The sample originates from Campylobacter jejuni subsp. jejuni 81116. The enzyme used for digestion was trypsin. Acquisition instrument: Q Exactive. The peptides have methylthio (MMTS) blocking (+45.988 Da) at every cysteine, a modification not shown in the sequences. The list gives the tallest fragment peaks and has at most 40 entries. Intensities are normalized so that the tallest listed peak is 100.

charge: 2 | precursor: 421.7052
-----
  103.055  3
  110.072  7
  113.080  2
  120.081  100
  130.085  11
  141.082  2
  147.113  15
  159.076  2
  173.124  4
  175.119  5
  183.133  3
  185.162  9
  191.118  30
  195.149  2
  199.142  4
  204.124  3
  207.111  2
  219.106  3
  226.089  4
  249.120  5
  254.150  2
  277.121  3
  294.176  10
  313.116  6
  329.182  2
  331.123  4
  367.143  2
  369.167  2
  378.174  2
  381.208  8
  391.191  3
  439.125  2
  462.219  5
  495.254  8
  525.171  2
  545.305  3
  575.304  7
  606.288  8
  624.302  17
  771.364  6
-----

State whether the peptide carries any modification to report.
No, nothing to report.

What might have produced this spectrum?
AFENSFK, secure, 99%

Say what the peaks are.
* 120.081 = F immonium
* 130.085 = y1-NH3
* 147.113 = y1
* 191.118 = a2
* 294.176 = y2
* 331.123 = internal ENS
* 381.208 = y3
* 495.254 = y4
* 606.288 = y5-H2O
* 624.302 = y5
* 771.364 = y6